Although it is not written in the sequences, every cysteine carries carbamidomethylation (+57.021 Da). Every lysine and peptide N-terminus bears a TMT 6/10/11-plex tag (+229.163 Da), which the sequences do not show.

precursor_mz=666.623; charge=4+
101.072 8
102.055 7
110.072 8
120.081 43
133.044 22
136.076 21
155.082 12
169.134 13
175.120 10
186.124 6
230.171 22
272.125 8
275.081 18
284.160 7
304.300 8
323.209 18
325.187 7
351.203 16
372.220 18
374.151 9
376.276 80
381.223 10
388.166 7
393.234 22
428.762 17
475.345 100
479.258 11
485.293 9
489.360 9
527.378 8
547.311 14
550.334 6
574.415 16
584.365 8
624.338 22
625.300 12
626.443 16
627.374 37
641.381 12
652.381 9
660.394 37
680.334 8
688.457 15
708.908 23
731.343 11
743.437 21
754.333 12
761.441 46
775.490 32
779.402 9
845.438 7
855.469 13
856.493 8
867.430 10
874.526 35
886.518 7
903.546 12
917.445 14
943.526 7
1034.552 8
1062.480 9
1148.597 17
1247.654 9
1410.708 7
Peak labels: 376.276 y1 +K, 475.345 y2 +V, 574.415 y3 +V, 688.457 y4 +N, 775.490 y5 +S, 903.546 y6 +Q, 550.334 y8++ +PV, 627.374 y10++ +PG, 708.908 y11++ +Y, 393.234 b1 +Y, 547.311 b3 +PG, 660.394 b4 +I, 761.441 b5 +T, 874.526 b6 +L, 1034.552 b7 +C, 1148.597 b8 +N, 886.518 y6-NH3, 743.437 b5-H2O, 155.082 int. PG, 275.081 int. CN, 325.187 int. PVQ, 351.203 int. PGPV, 374.151 int. CNV, 388.166 int. LCN, 101.072 Imm-Q, 133.044 Imm-C(cam), 136.076 Imm-Y, 230.171 whole tag
First choice: YPGITLCNVYPGPVQSNVVK - firm, 99%
PTMs: only the fixed ones
Chemical formula: C116[13C]8H197N27[15N]2O33S
Calculated monoisotopic mass: 2662.4558 Da
Intensity explained: 62%
Bonds covered: 16 of 19
Protein: Dehydrogenase/reductase 7 (Dhrs7, D4A0T8)
Observed mass: 2662.463 Da
Order not shown by the fragments: P2-G3, P11-G12, P13-V14

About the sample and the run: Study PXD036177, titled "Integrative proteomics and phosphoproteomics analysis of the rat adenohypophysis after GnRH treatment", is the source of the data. The sample under study is from Rattus norvegicus. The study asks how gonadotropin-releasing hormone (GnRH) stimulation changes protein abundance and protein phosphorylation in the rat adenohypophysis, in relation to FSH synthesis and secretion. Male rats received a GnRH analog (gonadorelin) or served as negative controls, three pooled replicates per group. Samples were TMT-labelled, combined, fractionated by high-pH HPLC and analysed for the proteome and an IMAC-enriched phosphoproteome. Sample conditions: material: adenohypophysis; multiplexed conditions: negative control and GnRH (gonadorelin) treated. Enzyme used for proteolysis: trypsin. Measured on Q Exactive HF (HCD).